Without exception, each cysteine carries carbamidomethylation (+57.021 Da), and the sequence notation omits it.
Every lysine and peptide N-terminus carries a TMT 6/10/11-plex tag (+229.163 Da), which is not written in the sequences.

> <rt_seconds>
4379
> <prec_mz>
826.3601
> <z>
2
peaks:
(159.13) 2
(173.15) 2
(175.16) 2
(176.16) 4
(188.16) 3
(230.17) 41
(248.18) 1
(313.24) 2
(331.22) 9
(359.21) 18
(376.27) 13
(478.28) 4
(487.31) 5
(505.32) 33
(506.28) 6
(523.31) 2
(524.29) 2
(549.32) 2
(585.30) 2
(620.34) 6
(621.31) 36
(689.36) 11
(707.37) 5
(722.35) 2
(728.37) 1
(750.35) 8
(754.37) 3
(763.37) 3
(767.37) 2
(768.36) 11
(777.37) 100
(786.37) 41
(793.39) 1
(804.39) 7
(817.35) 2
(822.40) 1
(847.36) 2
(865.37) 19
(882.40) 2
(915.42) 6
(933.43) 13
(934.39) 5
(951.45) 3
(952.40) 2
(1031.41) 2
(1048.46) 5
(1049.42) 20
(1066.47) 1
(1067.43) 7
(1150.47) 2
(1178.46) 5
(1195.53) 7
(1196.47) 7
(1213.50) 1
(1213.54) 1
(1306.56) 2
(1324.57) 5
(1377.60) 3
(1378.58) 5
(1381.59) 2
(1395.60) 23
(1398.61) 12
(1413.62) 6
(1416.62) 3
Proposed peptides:
1) EFDEDS(+79.97)DEK (99%)
Modified residues: phosphorylation on S6 | Molecular formula: C61[13C]8H105N12[15N]2O30P | Calculated mass: 1650.7068 Da | Error: -0.7 ppm | Backbone bonds with an ion: 8 of 8 | Observed mass: 1650.706 Da
Annotated peaks: 230.17 -> tag ion, 331.22 -> a1, 359.21 -> b1, 376.27 -> y1, 478.28 -> a2, 487.31 -> y2-H2O, 505.32 -> y2, 506.28 -> b2, 620.34 -> y3, 621.31 -> b3, 689.36 -> y4-H3PO4, 722.35 -> a4, 750.35 -> b4, 777.37 -> p-H3PO4++, 804.39 -> y5-H3PO4, 817.35 -> p-H2O++, 847.36 -> b5-H2O, 865.37 -> b5, 933.43 -> y6-H3PO4, 934.39 -> b6-H3PO4, 1031.41 -> y6, 1048.46 -> y7-H3PO4, 1049.42 -> b7-H3PO4, 1178.46 -> b8-H3PO4, 1195.53 -> y8-H3PO4

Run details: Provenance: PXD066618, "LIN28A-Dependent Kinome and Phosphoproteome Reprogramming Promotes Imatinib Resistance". Species: Homo sapiens. Proteolytic enzyme: trypsin. The spectra come from Q Exactive Plus, and fragmentation was by HCD.